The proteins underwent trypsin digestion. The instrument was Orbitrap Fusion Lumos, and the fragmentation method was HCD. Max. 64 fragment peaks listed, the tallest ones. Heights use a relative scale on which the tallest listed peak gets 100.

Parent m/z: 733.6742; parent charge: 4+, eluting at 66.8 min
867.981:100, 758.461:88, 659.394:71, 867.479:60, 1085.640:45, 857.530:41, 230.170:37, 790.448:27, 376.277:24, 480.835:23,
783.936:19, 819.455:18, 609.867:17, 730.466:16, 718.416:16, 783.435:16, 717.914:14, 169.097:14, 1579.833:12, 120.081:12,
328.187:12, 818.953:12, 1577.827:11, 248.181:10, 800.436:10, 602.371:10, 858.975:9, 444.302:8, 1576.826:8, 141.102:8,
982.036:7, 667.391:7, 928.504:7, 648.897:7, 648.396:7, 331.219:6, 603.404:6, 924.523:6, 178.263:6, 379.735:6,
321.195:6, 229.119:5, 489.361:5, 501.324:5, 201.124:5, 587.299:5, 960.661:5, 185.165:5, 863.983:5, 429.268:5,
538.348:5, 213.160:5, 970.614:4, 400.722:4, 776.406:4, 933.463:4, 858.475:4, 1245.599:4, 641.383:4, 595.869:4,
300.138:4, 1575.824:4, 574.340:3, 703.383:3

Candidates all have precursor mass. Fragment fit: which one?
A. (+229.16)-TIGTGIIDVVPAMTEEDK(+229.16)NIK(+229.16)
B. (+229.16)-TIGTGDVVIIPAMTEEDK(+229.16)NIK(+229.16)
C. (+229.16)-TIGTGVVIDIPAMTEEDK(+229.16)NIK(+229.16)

Option C. Matched b and y ions per candidate: 16 for A, 17 for B and 20 for C.

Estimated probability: 99%
Peak annotations:
internal PA-CO	141.10
internal PA	169.10
internal VI-CO	185.17
internal ID-CO	201.12
internal VI	213.16
internal ID	229.12
whole tag	230.17
internal PAM	300.14
internal VID	328.19
b1	331.22
y1	376.28
b2	444.30
y4++	480.84
y2	489.36
b3	501.32
y5++	538.35
b4	602.37
y3	603.40
b5-H2O	641.38
b5	659.39
y7++	667.39
y8++	717.91
y8++ M+1	718.42
a6	730.47
b6	758.46
y9++	783.44
y9++ M+1	783.94
y10++	818.95
y10++ M+1	819.46
b7	857.53
y11-H2O++	858.48
y11-NH3++	858.98
y11++	867.48
y11++ M+1	867.98
y4	960.66
b8	970.61
b9	1085.64